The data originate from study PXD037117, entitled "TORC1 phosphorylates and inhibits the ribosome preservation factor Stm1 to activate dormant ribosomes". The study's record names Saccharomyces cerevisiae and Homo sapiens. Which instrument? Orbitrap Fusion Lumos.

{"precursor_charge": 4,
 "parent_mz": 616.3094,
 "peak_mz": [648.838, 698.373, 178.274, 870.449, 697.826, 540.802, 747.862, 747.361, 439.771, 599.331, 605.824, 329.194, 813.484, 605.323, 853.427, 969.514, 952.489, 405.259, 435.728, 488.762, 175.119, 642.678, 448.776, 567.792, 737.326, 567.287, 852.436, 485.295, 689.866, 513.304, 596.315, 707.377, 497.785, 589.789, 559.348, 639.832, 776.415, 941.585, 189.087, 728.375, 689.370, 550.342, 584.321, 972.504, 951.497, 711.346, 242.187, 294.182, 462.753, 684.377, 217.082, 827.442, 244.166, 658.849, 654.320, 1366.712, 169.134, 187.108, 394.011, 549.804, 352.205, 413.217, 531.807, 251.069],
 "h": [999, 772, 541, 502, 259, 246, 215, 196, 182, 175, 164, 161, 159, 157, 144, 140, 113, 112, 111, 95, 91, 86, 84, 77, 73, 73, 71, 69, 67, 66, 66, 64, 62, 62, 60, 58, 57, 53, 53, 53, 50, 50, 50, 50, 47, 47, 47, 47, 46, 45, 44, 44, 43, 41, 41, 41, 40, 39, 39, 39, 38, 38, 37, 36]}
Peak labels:
175.119	y1 +R
329.194	y3 +PG
485.295	y4 +R
405.259	y7^2+ +PVK
488.762	y8^2+ +S(ph)
589.789	y10^2+ +SD
697.826	y12^2+ +SE
747.361	y13^2+ +V
513.304	b5
870.449	b8 +WNG
435.728	b8^2+
969.514	b9 +V
439.771	y8-H3PO4^2+
540.802	y10-H3PO4^2+
605.323	y11-H3PO4^2+
648.838	y12-H3PO4^2+
698.373	y13-H3PO4^2+
776.415	y15-H3PO4^2+
852.436	b8-H2O
853.427	b8-NH3
952.489	b9-NH3
187.108	internal VS
189.087	internal SE-CO
217.082	internal SE
242.187	internal LK
605.824	y11-H3PO4^2+ M+1
747.862	y13^2+ M+1
Leading candidate: AALKEWNGVVSESDS(ph)PVKRPGR, 98%
Chemical formula: C103H169N32O36P; Calculated monoisotopic mass: 2461.2115 Da; Share of listed intensity explained: 66%; Cleavages seen: 10 of 21